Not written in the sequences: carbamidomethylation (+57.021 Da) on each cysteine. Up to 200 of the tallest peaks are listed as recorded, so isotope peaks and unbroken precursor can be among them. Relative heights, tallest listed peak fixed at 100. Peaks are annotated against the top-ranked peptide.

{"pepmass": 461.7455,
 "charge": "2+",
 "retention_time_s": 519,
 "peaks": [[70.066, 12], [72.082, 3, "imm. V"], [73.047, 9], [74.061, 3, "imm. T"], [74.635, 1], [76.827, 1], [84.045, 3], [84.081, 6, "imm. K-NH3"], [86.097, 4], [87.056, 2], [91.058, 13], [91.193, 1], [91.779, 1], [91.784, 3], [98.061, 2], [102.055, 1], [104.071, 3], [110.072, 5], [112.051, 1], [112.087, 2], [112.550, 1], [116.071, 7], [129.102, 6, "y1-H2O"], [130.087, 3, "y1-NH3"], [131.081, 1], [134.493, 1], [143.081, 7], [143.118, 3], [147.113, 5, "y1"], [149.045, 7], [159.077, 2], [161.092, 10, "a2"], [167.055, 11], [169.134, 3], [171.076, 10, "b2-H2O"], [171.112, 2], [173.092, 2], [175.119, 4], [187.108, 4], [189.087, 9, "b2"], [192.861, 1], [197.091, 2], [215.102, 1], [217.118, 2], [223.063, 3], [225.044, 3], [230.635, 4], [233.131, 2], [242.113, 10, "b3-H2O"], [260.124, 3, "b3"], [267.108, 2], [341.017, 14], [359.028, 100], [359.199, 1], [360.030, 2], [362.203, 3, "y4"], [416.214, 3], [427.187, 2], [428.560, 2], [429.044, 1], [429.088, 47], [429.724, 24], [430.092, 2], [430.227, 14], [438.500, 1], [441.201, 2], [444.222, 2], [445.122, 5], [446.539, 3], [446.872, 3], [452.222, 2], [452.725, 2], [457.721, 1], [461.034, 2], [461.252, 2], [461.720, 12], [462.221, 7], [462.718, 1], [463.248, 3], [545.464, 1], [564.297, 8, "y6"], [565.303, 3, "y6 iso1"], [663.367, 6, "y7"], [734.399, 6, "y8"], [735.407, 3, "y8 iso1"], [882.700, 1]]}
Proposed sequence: STAVTTGSAK 0.99
Mods: none
Chemical formula: C37H67N11O16
Calculated mass: 921.4767 Da
Backbone bonds with an ion: 5 of 9
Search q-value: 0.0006
Stretches of unproven order: S1-T2, G7-A9

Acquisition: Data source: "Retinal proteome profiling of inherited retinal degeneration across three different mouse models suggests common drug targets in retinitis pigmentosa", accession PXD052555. The sample originates from Mus musculus. Sample details: material: retina; genotype: wild type; health: healthy; time: postnatal day 38; setting: dark rearing to postnatal day 28, then cyclic light rearing for 9 days; sex: female. Digest: trypsin. Fragmentation by HCD; spectra measured on Q Exactive.